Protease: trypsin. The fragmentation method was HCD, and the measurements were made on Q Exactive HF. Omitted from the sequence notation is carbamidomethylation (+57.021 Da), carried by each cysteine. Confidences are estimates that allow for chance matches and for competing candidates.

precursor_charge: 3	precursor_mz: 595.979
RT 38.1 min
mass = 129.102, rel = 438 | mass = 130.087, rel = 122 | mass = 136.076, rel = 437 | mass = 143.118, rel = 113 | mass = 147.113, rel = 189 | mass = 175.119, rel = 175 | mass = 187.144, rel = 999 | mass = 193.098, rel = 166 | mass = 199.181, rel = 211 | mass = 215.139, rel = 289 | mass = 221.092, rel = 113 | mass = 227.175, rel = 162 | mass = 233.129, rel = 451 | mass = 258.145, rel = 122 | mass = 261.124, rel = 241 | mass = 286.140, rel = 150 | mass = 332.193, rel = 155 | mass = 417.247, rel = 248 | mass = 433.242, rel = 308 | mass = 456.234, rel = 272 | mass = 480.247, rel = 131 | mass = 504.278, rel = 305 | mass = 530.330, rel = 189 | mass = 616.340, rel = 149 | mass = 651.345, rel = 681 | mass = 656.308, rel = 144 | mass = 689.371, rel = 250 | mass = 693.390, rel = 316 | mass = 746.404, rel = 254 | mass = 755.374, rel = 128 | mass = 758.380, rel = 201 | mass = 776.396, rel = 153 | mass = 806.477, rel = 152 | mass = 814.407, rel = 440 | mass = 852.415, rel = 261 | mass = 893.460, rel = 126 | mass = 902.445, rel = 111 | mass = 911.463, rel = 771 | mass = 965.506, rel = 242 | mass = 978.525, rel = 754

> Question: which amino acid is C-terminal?
Lysine (K)

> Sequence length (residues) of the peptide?
16 residues long.

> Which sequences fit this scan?
AKEVNFSVPYFATGQK
Conf.: 99%
Other candidates: none found

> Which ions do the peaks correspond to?
911.46: y8 | 651.35: y6 | 233.13: internal PY-28 | 814.41: y7 | 129.10: y1-18 | 136.08: Y immonium | 433.24: y4 | 504.28: y5 | 456.23: y8^2 | 261.12: internal PY | 758.38: b7-18 | 147.11: y1 | 332.19: y3 | 776.40: b7 | 893.46: y8-18 | 258.15: y2-17 | 130.09: y1-17

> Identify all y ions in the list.
y1, y3, y4, y5, y6, y7 and y8.

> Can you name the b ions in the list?
b7.

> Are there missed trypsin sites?
1 skipped, after K2.